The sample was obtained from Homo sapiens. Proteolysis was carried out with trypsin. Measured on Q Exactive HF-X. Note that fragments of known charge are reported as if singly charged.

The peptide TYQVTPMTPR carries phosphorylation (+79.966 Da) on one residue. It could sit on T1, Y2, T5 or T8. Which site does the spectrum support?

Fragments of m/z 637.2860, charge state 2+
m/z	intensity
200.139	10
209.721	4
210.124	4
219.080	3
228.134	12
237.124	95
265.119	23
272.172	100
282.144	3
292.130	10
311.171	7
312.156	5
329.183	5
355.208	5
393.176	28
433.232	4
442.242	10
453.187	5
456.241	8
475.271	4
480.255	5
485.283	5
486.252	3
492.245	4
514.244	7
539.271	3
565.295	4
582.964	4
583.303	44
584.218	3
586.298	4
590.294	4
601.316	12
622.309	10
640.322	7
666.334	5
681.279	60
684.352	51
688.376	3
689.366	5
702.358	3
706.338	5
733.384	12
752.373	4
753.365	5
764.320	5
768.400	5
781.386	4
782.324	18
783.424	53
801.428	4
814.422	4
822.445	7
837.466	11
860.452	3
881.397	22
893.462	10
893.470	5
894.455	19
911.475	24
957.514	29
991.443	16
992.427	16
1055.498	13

The signal assigned to y3 at 453.187 and y5 at 681.279 is compatible with T8 and not with T5. A fit to b2 at 265.119, b3 at 393.176 and y5 at 681.279 is obtained with T8 and not with Y2. b2 at 265.119, b3 at 393.176 and y5 at 681.279 will fit T8 but will not fit T1. Modification site T8, peptide TYQVTPMT[Phospho]PR.

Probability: 0.99
Interpreted peaks: 272.17 is y2, 237.12 is a2, 681.28 is y5, 783.42 is y7-H3PO4, 684.35 is y6-H3PO4, 583.30 is y5-H3PO4, 393.18 is b3, 911.48 is y8-H3PO4, 265.12 is b2, 881.40 is y7, 782.32 is y6, 992.43 is y8-NH3, 991.44 is y8-H2O, 228.13 is internal QV, 292.13 is internal YQ, 200.14 is internal QV-CO, 456.24 is y8-H3PO4^2, 311.17 is internal QVT-H2O, 355.21 is y3-H3PO4, 764.32 is y6-H2O, 329.18 is internal QVT, 453.19 is y3, 492.25 is b4, 486.25 is y4-H3PO4